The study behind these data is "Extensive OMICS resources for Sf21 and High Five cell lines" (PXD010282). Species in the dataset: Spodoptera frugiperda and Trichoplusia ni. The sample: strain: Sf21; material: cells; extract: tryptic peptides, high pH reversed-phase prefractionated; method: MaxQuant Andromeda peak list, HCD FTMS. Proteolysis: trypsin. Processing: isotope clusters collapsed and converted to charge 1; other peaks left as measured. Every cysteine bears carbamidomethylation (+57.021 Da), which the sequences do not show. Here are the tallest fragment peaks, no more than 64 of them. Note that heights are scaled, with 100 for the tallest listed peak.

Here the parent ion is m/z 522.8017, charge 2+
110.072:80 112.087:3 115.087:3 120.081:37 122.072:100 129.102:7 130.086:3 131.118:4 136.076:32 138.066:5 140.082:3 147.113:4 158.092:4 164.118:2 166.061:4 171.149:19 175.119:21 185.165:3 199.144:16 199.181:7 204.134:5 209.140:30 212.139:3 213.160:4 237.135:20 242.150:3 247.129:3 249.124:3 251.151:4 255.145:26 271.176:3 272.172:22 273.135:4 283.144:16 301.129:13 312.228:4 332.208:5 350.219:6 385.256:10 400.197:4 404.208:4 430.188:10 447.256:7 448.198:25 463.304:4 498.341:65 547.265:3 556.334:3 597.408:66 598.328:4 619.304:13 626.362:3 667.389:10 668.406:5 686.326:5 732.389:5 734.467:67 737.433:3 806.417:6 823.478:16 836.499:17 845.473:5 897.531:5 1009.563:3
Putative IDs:
#1 FYHVLIPR 0.50
#2 FYHVLLPR 0.50
The I/L forms fit the peaks equally well.
Precursor neutral mass: 1043.589 Da
Annotation (first sequence):
  175.119 y1
  272.172 y2
  385.256 y3
  498.341 y4
  597.408 y5
  734.467 y6
  897.531 y7
  448.198 b3
  547.265 b4
  158.092 y1-NH3
  255.145 y2-NH3
  430.188 b3-H2O
  283.144 a2
  185.165 internal VL-CO
  209.140 internal HV-CO
  213.160 internal VL
  237.135 internal HV
  273.135 internal YH-CO
  301.129 internal YH
  350.219 internal HVL
  400.197 internal YHV
  463.304 internal HVLI
  110.072 Imm-H
  112.087 Imm-R-NH3
  120.081 Imm-F
  136.076 Imm-Y